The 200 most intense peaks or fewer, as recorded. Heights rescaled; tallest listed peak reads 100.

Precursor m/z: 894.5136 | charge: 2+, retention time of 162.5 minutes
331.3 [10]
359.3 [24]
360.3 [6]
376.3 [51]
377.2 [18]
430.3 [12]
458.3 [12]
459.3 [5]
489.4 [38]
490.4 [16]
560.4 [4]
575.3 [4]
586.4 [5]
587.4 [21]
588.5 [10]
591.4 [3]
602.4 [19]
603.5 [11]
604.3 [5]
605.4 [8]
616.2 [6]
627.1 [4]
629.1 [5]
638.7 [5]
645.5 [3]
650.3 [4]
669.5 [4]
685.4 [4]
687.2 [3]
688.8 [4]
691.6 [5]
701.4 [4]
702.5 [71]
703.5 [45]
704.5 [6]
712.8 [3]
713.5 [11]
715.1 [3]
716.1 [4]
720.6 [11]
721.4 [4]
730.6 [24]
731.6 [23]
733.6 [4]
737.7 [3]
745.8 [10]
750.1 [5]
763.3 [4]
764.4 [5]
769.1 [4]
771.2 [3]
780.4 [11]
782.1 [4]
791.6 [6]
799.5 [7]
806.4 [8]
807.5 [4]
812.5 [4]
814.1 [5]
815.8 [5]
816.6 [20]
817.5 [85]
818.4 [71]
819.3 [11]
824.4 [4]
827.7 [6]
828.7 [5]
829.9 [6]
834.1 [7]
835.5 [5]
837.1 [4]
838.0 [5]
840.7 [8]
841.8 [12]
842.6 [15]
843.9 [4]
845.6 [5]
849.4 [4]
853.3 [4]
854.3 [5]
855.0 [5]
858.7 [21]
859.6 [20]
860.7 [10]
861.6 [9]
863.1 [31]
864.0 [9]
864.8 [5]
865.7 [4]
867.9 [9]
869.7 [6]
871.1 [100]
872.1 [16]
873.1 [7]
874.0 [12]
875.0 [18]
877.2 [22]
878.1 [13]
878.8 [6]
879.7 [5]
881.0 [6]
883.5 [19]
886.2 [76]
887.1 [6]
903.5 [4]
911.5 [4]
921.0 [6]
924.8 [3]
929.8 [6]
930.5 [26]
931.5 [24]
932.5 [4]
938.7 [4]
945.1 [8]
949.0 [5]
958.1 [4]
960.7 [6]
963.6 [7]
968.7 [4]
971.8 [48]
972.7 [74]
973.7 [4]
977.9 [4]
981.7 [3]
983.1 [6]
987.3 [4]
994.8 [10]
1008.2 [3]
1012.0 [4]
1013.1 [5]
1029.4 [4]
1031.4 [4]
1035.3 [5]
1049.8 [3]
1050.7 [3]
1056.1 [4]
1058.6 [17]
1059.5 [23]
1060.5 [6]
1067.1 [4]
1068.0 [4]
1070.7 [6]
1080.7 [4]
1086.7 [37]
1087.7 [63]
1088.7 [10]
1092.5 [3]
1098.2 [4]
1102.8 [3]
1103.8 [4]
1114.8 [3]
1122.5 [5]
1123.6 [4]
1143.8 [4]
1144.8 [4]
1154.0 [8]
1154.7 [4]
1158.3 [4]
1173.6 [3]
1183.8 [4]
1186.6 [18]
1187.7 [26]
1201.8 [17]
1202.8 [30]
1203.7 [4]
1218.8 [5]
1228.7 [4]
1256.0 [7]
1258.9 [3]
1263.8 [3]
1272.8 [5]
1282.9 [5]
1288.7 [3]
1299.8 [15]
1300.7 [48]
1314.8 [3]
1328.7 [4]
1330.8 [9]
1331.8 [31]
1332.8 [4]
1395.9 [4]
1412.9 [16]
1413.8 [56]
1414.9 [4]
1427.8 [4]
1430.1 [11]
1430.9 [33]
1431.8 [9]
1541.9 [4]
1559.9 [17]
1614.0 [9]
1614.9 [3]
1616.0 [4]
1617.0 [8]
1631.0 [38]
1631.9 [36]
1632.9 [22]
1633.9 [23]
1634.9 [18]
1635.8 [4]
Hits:
1) (tmt)-Q(deam)VEDDIQQLLK(tmt): 99%
Chemical formula: C73[13C]8H136N16[15N]2O26 | Error: +2.5 ppm | Explained intensity: 27% | Protein's organism: Homo sapiens | Measured neutral mass: 1787.013 Da
What each peak is:
| m/z | ion |
|---|---|
| 331.3 | a1 |
| 359.3 | b1 |
| 360.3 | b1 iso1 |
| 376.3 | y1 |
| 377.2 | y1 iso1 |
| 430.3 | a2 |
| 458.3 | b2 |
| 459.3 | b2 iso1 |
| 489.4 | y2 |
| 490.4 | y2 iso1 |
| 587.4 | b3 |
| 588.5 | b3 iso1 |
| 602.4 | y3 |
| 685.4 | b4-NH3 |
| 702.5 | b4 |
| 730.6 | y4 |
| 799.5 | b5-H2O |
| 817.5 | b5 |
| 858.7 | y5 |
| 930.5 | b6 |
| 971.8 | y6 |
| 1058.6 | b7 |
| 1086.7 | y7 |
| 1183.8 | y8-H2O |
| 1186.6 | b8 |
| 1201.8 | y8 |
| 1299.8 | b9 |
| 1330.8 | y9 |
| 1395.9 | b10-NH3 |
| 1412.9 | b10 or y10-NH3 |

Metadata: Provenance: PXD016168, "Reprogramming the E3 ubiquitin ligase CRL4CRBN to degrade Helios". The biological material was derived from Homo sapiens. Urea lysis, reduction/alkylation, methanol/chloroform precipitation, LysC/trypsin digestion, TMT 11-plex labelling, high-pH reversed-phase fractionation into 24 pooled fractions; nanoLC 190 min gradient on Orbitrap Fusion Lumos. Conditions of this sample: run type: fraction series; strain: Jurkat; material: cells; health: T-cell acute lymphoblastic leukemia cell line; time: 4 hours; tmt channels: vehicle (DMSO) x3, ALV1 1 µM, ALV2 1 µM; fraction: 11. Peptides were generated by digestion with trypsin. Acquisition details: instrument Orbitrap Fusion Lumos, fragmentation CID. Low-resolution MS/MS; allow 0.5 m/z on fragment masses.